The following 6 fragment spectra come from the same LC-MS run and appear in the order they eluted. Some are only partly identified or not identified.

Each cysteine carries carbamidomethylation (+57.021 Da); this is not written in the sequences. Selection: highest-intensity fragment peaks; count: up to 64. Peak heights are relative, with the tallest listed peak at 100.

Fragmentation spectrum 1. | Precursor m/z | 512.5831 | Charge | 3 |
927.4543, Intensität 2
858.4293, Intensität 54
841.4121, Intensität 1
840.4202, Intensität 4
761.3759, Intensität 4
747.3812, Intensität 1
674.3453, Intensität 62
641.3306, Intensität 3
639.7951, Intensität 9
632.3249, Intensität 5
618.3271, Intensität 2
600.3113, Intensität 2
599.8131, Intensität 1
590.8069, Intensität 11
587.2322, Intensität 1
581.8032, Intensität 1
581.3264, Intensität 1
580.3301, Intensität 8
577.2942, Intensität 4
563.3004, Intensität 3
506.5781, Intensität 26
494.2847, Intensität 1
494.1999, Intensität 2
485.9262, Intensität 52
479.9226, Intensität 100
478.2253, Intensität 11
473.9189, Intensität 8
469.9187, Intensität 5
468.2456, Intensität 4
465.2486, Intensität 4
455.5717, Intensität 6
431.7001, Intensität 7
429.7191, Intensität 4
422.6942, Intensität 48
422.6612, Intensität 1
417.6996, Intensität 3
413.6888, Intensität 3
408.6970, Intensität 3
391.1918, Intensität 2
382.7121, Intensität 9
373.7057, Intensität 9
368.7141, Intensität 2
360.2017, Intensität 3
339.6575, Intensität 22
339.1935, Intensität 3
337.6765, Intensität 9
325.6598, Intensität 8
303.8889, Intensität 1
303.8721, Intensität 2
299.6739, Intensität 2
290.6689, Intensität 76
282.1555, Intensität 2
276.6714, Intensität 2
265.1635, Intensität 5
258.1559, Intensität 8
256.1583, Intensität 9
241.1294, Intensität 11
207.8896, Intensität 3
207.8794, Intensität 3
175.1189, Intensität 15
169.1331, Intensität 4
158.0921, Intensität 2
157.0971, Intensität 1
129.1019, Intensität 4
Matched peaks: y1 (175.12) | y3 (391.19) | y4 (478.23) | y5 (577.29) | y6 (674.35) | y6 2+ (337.68) | y7 (761.38) | y8 (858.43) | y8 2+ (429.72) | y11 2+ (639.80) | b2 (258.16) | b4 2+ (256.16) | b5 2+ (339.66) | b7 2+ (431.70) | y1-NH3 (158.09) | y8-H2O (840.42) | y8-NH3 (841.41) | y9-H3PO4 (927.45) | y11-H3PO4 2+ (590.81) | b2-NH3 (241.13) | b4-NH3 (494.28) | b5-H3PO4 (580.33) | b5-H3PO4 2+ (290.67) | b6-H3PO4 2+ (339.19) | b7-H3PO4 2+ (382.71) | b7-H2O 2+ (422.69) | b12-H3PO4 2+ (632.32) | precursor-H3PO4 3+ (479.92) | precursor-H2O 3+ (506.58) | int(PSPVS) (468.25)
Assignment: TRPRS[Phospho]PSPVSSER - 0.99
Explained intensity: 78%; Organism: Homo sapiens; Precursor neutral mass: 1534.727 Da

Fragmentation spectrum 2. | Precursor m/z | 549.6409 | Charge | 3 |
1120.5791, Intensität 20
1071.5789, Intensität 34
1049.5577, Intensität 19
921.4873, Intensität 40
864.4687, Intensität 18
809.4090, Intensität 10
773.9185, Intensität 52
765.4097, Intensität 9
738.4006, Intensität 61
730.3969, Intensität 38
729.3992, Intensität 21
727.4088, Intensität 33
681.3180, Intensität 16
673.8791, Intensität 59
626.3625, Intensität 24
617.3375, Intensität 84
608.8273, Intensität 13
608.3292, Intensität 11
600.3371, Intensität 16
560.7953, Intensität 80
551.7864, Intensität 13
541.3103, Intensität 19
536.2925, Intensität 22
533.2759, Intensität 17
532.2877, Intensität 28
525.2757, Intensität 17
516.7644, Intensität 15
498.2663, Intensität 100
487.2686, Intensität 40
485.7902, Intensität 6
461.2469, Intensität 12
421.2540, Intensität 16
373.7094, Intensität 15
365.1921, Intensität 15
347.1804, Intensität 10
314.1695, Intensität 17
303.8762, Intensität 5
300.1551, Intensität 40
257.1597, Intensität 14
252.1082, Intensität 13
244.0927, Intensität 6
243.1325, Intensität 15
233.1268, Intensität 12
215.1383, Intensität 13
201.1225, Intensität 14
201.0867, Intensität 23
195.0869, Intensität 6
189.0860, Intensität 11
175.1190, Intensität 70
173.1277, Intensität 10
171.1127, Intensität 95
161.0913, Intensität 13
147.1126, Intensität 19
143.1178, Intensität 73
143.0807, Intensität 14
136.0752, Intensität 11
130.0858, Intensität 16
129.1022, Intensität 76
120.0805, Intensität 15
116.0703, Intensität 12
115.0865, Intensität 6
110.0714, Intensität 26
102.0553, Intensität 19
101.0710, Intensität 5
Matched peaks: y1 (175.12) | y4 (498.27) | y5 (626.36) | y6 (727.41) | y7 (864.47) | y8 (921.49) | y8 2+ (461.25) | y9 2+ (525.28) | y10 (1120.58) | y10 2+ (560.80) | y11 2+ (617.34) | y12 2+ (673.88) | y13 2+ (738.40) | y14 2+ (773.92) | b2 (171.11) | b3 (300.16) | y9-NH3 2+ (516.76) | y10-H2O 2+ (551.79) | y11-H2O 2+ (608.33) | y11-NH3 2+ (608.83) | y13-H2O 2+ (729.40) | b8-NH3 (765.41) | a2 (143.12) | int(GH) (195.09) | int(AE) (201.09) | int(EL-CO) (215.14) | int(EL) (243.13) | int(AEL) (314.17) | immonium Q (101.07) | immonium E (102.06) | immonium H (110.07)
Assignment: VAELLAQGHTKPPER via the M+1 peak - 0.99
Explained intensity: 65%; Organism: Homo sapiens; Precursor neutral mass: 1645.901 Da (M+1 peak)

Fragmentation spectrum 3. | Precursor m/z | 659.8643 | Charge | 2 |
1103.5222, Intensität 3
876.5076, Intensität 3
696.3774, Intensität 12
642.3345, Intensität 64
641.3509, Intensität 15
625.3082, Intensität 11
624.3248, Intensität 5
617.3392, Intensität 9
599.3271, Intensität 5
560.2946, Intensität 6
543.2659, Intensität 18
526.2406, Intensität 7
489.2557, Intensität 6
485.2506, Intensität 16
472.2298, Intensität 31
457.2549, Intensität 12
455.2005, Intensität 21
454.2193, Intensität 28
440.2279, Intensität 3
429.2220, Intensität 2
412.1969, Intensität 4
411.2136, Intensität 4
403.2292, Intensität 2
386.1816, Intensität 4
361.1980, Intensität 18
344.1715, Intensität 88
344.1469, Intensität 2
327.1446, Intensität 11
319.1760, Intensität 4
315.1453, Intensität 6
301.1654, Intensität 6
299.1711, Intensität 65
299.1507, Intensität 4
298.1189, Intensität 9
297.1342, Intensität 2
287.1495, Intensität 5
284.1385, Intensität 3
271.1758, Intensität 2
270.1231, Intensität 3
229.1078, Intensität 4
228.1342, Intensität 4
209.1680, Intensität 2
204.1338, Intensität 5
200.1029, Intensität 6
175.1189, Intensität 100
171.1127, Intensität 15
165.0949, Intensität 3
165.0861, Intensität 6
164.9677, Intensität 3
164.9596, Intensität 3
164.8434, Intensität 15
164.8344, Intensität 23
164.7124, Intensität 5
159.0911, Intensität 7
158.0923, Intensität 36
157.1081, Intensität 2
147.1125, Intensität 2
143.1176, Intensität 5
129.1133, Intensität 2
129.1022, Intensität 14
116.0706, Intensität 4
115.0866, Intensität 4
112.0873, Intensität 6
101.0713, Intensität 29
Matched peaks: no ion series assigned
Assignment: none found
Precursor neutral mass: 1317.714 Da

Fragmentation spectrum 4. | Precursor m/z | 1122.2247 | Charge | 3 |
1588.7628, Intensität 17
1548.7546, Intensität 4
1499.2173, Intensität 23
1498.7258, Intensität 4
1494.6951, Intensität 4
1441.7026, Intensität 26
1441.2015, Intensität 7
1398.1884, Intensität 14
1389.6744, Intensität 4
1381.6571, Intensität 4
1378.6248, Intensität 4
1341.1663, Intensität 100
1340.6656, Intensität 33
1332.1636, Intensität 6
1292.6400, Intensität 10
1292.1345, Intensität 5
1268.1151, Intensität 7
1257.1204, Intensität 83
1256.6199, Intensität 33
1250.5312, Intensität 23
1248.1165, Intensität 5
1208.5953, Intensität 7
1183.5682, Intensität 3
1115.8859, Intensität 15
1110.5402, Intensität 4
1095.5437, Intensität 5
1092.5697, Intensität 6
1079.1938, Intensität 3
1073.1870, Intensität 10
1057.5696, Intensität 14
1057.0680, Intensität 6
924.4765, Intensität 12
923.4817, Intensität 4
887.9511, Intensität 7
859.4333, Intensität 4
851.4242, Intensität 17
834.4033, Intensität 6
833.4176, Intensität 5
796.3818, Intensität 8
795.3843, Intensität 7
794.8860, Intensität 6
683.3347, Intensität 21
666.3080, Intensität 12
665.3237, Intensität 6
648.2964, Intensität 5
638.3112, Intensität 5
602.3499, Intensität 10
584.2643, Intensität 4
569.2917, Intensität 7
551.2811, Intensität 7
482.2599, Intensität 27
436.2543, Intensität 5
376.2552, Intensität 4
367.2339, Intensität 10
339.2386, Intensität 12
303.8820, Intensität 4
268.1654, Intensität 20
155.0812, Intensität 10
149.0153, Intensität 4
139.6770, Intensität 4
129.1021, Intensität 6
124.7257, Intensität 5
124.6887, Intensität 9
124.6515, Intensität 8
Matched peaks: y3 (376.26) | y5 (602.35) | y7 (833.42) | y10 (1250.53) | y11 (1378.62) | y13 (1588.76) | y13 2+ (794.89) | y21 2+ (1256.62) | y22 2+ (1292.13) | y23 2+ (1340.67) | y25 2+ (1441.20) | y26 2+ (1498.73) | b2 (155.08) | b3 (268.17) | b4 (367.23) | b5 (482.26) | b6 (569.29) | b7 (683.33) | b9 (851.42) | b14 (1389.67) | b17 2+ (887.95) | b20 2+ (1057.07) | y1-H2O (129.10) | y21-NH3 2+ (1248.12) | y23-NH3 2+ (1332.16) | b6-H2O (551.28) | b7-H2O (665.32) | b7-NH3 (666.31) | b9-NH3 (834.40) | b23-NH3 2+ (1257.12) | b24-NH3 2+ (1292.64) | a4 (339.24) | precursor-NH3 3+ (1115.89) | y13 2+ isotope (795.38) | b20 2+ isotope (1057.57) | y23 2+ isotope (1341.17) | y25 2+ isotope (1441.70) | y26 2+ isotope (1499.22)
Assignment: PGLVDSNPAPPESQEKKPLKPCCACPETKK via the M+2 peak - 0.90 / PGLVDSNPAPPESQ[Deamidated]EKKPLKPCCACPETKK via the M+1 peak - 0.10
Explained intensity: 80%; Organism: Homo sapiens; Precursor neutral mass: 3363.652 Da (M+2 peak)

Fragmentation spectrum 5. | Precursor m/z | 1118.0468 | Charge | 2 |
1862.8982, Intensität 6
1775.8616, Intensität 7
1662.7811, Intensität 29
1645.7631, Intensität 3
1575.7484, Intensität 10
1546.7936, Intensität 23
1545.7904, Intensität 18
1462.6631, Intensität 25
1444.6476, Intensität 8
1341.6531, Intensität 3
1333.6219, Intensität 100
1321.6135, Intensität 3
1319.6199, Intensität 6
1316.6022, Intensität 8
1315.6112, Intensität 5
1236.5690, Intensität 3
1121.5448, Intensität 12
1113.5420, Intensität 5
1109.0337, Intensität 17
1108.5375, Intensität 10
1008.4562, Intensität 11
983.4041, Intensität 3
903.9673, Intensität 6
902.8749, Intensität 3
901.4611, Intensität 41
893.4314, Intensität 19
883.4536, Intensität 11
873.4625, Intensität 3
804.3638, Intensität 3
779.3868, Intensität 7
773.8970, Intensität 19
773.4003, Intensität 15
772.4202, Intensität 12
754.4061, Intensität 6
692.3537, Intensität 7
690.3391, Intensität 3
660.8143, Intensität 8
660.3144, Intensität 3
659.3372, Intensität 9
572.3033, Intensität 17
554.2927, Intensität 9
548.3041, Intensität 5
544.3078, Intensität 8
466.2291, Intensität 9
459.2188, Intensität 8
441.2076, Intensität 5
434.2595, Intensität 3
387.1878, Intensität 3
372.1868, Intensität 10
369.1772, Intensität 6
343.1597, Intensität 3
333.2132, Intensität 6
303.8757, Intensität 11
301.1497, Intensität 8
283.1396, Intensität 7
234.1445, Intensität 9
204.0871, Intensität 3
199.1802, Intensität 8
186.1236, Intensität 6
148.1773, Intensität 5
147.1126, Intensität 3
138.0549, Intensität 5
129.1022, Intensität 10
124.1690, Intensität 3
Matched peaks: y1 (147.11) | y2 (234.14) | y3 (333.21) | y4 (434.26) | y5 (548.30) | y7 (692.35) | y8 (779.39) | y9 (893.43) | y10 (1008.46) | y11 (1121.54) | y12 (1236.57) | y13 (1333.62) | y14 (1462.66) | y15 (1575.75) | y16 (1662.78) | y17 (1775.86) | y18 (1862.90) | b2 (186.12) | b3 (301.15) | b4 (372.19) | b5 (459.22) | b6 (572.30) | b7 (659.34) | b8 (772.42) | b9 (901.46) | b11 (1113.54) | b13 (1341.65) | y1-H2O (129.10) | y13-H2O (1315.61) | y13-NH3 (1316.60) | y14-H2O (1444.65) | y16-NH3 (1645.76) | b3-H2O (283.14) | b5-H2O (441.21) | b6-H2O (554.29) | b8-H2O (754.41) | b9-H2O (883.45) | a6 (544.31) | a9 (873.46) | precursor-H2O 2+ (1108.54) | precursor-NH3 2+ (1109.03) | int(LDN) (343.16) | int(DASI) (387.19)
Assignment: GKDASISLEPDLDNSGSNTVSK via the M+1 peak - 0.99
Explained intensity: 75%; Organism: Homo sapiens; Precursor neutral mass: 2234.079 Da (M+1 peak)

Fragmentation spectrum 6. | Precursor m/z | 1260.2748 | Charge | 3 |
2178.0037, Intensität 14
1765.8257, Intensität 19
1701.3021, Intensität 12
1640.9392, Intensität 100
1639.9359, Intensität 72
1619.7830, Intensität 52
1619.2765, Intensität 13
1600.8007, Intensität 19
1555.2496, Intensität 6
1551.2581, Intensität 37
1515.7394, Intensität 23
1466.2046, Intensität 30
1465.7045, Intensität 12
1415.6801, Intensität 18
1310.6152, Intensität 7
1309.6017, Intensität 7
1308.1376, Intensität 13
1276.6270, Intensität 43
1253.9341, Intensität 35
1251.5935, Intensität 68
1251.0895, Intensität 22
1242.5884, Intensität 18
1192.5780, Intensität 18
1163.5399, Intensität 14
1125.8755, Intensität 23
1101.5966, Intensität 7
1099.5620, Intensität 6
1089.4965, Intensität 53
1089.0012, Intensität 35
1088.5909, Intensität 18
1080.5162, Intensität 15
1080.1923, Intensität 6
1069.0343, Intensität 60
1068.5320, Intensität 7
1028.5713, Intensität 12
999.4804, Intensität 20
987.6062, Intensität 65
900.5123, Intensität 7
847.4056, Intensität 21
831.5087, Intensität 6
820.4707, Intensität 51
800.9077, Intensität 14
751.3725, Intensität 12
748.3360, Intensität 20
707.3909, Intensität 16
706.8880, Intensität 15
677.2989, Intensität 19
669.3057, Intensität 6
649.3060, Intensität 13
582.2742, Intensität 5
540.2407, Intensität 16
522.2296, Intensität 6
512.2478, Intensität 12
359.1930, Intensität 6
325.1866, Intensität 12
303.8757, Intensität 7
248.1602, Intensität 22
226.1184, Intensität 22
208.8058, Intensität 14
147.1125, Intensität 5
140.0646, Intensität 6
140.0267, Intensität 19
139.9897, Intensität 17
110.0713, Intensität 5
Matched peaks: y1 (147.11) | y2 (248.16) | y5 (669.31) | y20 (2178.00) | y20 2+ (1089.50) | y23 2+ (1251.59) | y24 2+ (1308.14) | y26 2+ (1415.68) | y27 2+ (1466.20) | y28 2+ (1515.74) | y29 2+ (1551.26) | y33 3+ (1192.58) | b5 (540.24) | b6 (677.30) | b7 (748.34) | b8 (847.41) | b11 (1163.54) | b11 2+ (582.27) | b12 (1276.63) | b14 2+ (751.37) | b15 (1600.80) | b15 2+ (800.91) | b30 2+ (1555.25) | b31 2+ (1619.78) | b32 2+ (1701.30) | b33 2+ (1765.83) | y3-H2O (359.19) | y23-H2O 2+ (1242.59) | b5-H2O (522.23) | a5 (512.25) | a6 (649.31) | precursor-H2O 3+ (1253.93) | int(PQ) (226.12) | int(PQV) (325.19) | immonium H (110.07)
Assignment: SDVTHHAVTSQLPQVPAGAGSRPIGEQ[Deamidated]EEEEYETK via the M+1 peak - 0.75 / SDVTHHAVTSQLPQVPAGAGSRPIGEQEEEEYETK via the M+2 peak - 0.15
Organism: Homo sapiens; Precursor neutral mass: 3777.803 Da (M+1 peak)

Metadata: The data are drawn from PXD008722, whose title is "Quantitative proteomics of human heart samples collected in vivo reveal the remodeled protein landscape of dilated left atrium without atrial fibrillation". The sample originates from Homo sapiens. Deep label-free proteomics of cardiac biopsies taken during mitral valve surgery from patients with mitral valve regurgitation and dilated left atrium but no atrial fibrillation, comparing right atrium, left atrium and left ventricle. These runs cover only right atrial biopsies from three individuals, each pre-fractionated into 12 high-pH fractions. Sample details: material: right atrium biopsy; clinical group: mitral valve regurgitation; fraction: 7. The proteins were cleaved with trypsin. MS instrument: Q Exactive | fragmentation: HCD.